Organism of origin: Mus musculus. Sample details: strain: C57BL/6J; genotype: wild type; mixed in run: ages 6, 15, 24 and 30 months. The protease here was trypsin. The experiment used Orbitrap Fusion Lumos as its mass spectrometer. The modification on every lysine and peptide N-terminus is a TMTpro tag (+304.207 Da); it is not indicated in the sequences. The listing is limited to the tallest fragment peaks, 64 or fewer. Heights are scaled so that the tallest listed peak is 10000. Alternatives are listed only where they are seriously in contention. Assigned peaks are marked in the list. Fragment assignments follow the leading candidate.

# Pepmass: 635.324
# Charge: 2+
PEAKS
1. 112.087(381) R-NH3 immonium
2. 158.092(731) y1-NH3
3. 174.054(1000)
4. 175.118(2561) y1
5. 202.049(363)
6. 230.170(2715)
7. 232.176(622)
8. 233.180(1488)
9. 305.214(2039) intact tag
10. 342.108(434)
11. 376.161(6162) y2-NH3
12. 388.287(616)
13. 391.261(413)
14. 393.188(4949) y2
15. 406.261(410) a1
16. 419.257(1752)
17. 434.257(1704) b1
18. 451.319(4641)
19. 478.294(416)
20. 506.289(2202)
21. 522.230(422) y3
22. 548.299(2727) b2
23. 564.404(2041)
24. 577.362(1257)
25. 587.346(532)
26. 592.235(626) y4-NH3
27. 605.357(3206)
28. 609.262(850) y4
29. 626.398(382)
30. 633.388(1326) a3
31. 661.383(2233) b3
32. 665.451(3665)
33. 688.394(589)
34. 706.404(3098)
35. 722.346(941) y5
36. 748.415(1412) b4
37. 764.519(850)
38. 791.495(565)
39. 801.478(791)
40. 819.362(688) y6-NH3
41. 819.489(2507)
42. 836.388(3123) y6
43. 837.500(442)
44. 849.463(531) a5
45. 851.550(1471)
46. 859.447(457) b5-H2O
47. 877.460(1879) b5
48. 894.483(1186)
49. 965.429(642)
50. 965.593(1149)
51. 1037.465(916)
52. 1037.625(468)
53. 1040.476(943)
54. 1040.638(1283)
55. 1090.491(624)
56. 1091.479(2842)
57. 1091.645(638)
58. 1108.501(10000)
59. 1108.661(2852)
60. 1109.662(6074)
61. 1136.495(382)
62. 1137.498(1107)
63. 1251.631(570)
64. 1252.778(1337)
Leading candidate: ENISEW[+31.9898]R
Estimated probability: 0.90
Modifications: dioxidation on W6
Formula: C48[13C]7H85N13[15N]2O19
Calculated mass: 1268.6322 Da
Intensity explained: 34%
Bond coverage: 6 of 6
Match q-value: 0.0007
Precursor neutral mass: 1268.633 Da
Stretches of unproven order: none